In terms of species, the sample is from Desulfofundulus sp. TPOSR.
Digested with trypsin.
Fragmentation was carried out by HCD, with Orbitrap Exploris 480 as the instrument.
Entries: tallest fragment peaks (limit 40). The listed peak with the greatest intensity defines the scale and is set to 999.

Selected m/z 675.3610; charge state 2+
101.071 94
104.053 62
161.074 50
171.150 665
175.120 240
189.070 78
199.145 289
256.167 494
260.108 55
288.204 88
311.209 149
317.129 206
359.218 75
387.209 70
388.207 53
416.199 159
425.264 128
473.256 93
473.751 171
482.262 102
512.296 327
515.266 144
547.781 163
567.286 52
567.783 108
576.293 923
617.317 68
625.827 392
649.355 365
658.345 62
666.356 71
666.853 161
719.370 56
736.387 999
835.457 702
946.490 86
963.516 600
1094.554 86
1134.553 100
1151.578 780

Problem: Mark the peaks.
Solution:
* 175.12 = y1 +R
* 288.20 = y2 +I
* 425.26 = y3 +H
* 512.30 = y4 +S
* 649.36 = y5 +H
* 736.39 = y6 +S
* 835.46 = y7 +V
* 963.52 = y8 +Q
* 482.26 = y8(2+)
* 1094.55 = y9 +M
* 547.78 = y9(2+)
* 1151.58 = y10 +G
* 576.29 = y10(2+)
* 625.83 = y11(2+) +V
* 199.15 = b2 +VV
* 256.17 = b3 +G
* 387.21 = b4 +M
* 515.27 = b5 +Q
* 946.49 = y8-NH3
* 473.26 = y8-H2O(2+)
* 473.75 = y8-NH3(2+)
* 1134.55 = y10-NH3
* 567.29 = y10-H2O(2+)
* 567.78 = y10-NH3(2+)
* 617.32 = y11-NH3(2+)
* 171.15 = a2
* 666.36 = precursor-H2O(2+)
* 666.85 = precursor-NH3(2+)
* 161.07 = int. GM-CO
* 189.07 = int. GM
* 260.11 = int. MQ
* 317.13 = int. GMQ
* 416.20 = int. VGMQ
* 101.07 = imm. Q
* 104.05 = imm. M

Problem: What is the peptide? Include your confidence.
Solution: VVGMQVSHSHIR [99%]

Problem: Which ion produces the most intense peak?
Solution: Ion: y6. m/z: 736.387. Corresponds to the last 6 residues (SHSHIR), charge 1+.

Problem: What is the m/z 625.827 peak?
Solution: m/z 625.827 is labelled y11(2+), which refers to the last 11 residues (VGMQVSHSHIR), charge 2+.